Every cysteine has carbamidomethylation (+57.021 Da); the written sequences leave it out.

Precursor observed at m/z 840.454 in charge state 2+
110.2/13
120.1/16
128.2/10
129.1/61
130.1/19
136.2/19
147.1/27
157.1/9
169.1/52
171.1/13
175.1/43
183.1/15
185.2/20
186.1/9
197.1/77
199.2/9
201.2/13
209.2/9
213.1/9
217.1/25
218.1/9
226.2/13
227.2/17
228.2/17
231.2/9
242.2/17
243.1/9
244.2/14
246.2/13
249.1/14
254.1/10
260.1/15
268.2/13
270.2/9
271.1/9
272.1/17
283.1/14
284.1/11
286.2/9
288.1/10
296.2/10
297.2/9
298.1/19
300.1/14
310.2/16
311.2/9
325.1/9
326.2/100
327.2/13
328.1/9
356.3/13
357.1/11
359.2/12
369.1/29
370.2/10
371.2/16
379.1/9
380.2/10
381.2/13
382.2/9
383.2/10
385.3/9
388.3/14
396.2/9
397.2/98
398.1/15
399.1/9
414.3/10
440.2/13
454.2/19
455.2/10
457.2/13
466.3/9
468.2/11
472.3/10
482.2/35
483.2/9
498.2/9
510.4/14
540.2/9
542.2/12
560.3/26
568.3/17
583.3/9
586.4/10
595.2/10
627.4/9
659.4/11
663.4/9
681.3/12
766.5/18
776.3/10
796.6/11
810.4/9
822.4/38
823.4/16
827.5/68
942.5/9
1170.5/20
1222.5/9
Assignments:
y_1 +K: 147.1
y_2 +L: 260.1
y_3 +K: 388.3
y_5 +GD: 560.3
y_6 +V: 659.4
y_8 +PA: 827.5
y_8++: 414.3
y_9 +D: 942.5
y_11 +NN: 1170.5
b_2 +[+26.0157]-VA: 197.1
b_3 +E: 326.2
b_4 +A: 397.2
b_5 +I: 510.4
y_1-H2O: 129.1
y_2-H2O: 242.2
y_3-NH3: 371.2
y_8-NH3: 810.4
b_4-H2O: 379.1
a_2: 169.1
a_3: 298.1
a_5: 482.2
b_4 isotope: 398.1
Putative peptide: [+26.0157]-VAEAINNDPAVGDKLK
Confidence: fairly high, 90%
Modifications: an acetaldehyde adduct on the N-terminus
Monoisotopic mass: 1678.8890 Da
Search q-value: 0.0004
Neutral mass: 1678.893 Da
Residues the ladder does not order: V1-A2, P9-A10, G12-D13

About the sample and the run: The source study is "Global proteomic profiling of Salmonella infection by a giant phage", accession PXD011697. The sample was taken from Salmonella phage SPN3US. Sample details: material: cells; medium: M9CA medium with glucose. Protease: trypsin. Instrument: Orbitrap Fusion Lumos. Fragments were measured at unit resolution, so match them within 0.5 m/z.